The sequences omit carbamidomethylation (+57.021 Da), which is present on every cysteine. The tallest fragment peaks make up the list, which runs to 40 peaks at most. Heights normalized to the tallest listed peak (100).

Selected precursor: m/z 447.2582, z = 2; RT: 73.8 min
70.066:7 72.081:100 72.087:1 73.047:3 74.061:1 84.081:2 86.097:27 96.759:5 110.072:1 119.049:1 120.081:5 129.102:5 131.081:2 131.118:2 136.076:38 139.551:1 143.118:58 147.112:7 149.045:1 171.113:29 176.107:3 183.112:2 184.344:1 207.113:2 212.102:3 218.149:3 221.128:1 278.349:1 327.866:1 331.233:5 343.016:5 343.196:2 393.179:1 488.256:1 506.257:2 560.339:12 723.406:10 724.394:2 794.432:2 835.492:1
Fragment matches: imm(V) 72.08, imm(T) 74.06, imm(K-NH3) 84.08, imm(L/I) 86.10, y1-H2O 129.10, imm(Y) 136.08, a2 143.12, y1 147.11, b2 171.11, y2 218.15, y3 331.23, int(GTAL) 343.20, y6 560.34, y7 723.41, y8 794.43
Candidate peptides:
  VAYGTALAK (prob. 0.99)
Modified residues: none
Precursor mass error: +0.0 ppm
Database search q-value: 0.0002
Order not shown by the fragments: G4-A6

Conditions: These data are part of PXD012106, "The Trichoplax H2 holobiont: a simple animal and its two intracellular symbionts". Sample from Trichoplax sp. H2. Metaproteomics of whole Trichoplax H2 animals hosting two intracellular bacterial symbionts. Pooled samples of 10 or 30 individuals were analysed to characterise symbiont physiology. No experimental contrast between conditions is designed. Recorded for this sample: material: whole animals. Enzyme used for proteolysis: trypsin. Which instrument and fragmentation? Q Exactive and HCD.